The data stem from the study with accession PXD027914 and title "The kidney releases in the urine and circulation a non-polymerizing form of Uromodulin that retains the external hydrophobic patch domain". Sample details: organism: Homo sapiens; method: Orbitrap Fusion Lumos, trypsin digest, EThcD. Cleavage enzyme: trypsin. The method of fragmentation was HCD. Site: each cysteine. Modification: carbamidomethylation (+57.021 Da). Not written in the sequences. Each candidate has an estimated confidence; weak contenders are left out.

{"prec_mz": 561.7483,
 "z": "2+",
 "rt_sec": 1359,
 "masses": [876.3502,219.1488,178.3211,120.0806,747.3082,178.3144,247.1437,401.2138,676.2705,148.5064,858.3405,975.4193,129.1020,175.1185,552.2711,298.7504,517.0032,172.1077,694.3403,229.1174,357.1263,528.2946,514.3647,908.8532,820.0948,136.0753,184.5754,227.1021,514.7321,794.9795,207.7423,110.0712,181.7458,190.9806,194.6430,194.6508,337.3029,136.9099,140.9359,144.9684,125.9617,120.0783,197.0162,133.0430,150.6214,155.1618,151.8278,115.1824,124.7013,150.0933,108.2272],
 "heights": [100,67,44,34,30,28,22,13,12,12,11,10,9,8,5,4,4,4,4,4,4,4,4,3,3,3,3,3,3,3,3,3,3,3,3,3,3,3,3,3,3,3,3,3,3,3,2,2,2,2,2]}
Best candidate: FVEADCPER, 99%
Modifications: only the fixed ones
Bond coverage: 6 of 8
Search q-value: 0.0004
Observed mass: 1121.482 Da
Peak annotations: immonium F at 120.0806, immonium C(cam) at 133.0430, y1 at 175.1185, a2 at 219.1488, internal PE at 227.1021, internal VE at 229.1174, b2 at 247.1437, y3 at 401.2138, y5 at 676.2705, y6 at 747.3082, y7-H2O at 858.3405, y7 at 876.3502, y8 at 975.4193